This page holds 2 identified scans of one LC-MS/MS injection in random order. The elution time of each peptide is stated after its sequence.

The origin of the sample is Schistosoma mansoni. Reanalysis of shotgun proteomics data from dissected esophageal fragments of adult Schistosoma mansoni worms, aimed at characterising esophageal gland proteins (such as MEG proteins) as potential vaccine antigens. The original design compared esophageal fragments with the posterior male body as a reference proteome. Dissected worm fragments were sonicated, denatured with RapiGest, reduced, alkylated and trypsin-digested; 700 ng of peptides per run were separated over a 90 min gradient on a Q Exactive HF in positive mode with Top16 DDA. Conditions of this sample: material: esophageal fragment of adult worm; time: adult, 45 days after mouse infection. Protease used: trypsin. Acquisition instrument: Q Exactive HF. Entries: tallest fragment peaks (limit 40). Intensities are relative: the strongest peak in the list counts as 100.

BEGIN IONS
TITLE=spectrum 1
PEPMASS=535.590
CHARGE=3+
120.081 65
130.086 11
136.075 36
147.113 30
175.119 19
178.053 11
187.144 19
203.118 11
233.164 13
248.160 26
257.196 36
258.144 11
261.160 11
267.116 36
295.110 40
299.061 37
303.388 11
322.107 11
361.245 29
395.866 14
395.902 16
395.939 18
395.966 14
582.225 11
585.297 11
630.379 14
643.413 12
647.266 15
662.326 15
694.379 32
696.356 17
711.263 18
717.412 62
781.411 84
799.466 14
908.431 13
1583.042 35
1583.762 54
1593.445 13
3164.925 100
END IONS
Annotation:
- imm. F, 120.081
- y1-NH3, 130.086
- y1, 147.113
- y2, 248.160
- a2, 267.116
- b2, 295.110
- internal-SSM[Oxidation], 322.107
- y3, 361.245
- b5, 582.225
- y6-CH4SO, 630.379
- b6-CH4SO, 647.266
- y6, 694.379
- b6, 711.263
- y7-CH4SO, 717.412
- y7, 781.411
Candidate sequences: {"M[Oxidation]FSAEEISSM[Oxidation]VLTK": 0.99}
RT (min): 56.2

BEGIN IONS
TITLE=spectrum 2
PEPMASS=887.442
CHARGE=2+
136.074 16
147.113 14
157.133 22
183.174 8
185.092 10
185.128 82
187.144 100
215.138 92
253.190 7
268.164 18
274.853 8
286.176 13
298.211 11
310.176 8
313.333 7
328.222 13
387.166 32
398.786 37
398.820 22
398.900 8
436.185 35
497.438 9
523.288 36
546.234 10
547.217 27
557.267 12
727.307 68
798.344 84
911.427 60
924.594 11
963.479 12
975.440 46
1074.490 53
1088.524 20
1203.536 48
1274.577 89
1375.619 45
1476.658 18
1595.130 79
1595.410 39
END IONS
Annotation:
- imm. Y, 136.074
- y1, 147.113
- a2, 157.133
- b2, 185.128
- internal-LT-CO, 187.144
- internal-LT, 215.138
- internal-ALT-H2O, 268.164
- internal-ALT, 286.176
- b3, 298.211
- y3, 436.185
- y4-H2O, 546.234
- y4-NH3, 547.217
- y5, 727.307
- y6, 798.344
- y7, 911.427
- y8, 1074.490
- y9, 1203.536
- y10, 1274.577
- y11, 1375.619
- y12, 1476.658
Candidate sequences: {"IALTTAEYLAYQC[Carbamidomethyl]EK": 0.99}
RT (min): 57.0